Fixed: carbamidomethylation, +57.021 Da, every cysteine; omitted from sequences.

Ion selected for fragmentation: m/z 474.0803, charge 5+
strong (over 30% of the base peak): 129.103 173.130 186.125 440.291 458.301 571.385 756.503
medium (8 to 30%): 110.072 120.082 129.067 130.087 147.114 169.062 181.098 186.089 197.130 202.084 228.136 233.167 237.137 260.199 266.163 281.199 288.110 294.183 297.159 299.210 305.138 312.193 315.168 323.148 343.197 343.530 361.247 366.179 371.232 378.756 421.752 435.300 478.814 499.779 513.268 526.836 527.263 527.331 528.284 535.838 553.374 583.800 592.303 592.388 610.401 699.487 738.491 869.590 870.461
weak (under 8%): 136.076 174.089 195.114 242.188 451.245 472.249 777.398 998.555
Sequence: GQHKSKEFLQINSLGKLPTLK (secure)
PTMs: none
Elemental formula: C107H180N30O30
Order not shown by the fragments: G1-Q2, S5-L9, Q10-I11
Matched peaks: 110.072 -> imm. H, 120.082 -> imm. F, 129.103 -> y1-H2O, 130.087 -> y1-NH3, 147.114 -> y1, 169.062 -> b2-NH3, 174.089 -> internal NS-CO, 186.089 -> b2, 186.125 -> internal GK, 202.084 -> internal NS, 228.136 -> internal IN, 242.188 -> y2-H2O, 260.199 -> y2, 266.163 -> internal HK, 294.183 -> internal LPT-H2O, 297.159 -> internal INS-H2O, 299.210 -> internal LGK, 305.138 -> b3-H2O, 312.193 -> internal LPT, 315.168 -> internal INS, 323.148 -> b3, 361.247 -> y3, 378.756 -> y7^2, 435.300 -> y8^2, 440.291 -> y4-H2O, 451.245 -> b4, 458.301 -> y4, 478.814 -> y9^2, 526.836 -> y10-H2O^2, 528.284 -> b9^2, 535.838 -> y10^2, 553.374 -> y5-H2O, 571.385 -> y5, 583.800 -> b10-NH3^2, 699.487 -> y6, 738.491 -> y7-H2O, 756.503 -> y7, 869.590 -> y8

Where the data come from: Sample organism: Homo sapiens. Enzymatic digestion was performed using trypsin. Dissociation method: HCD.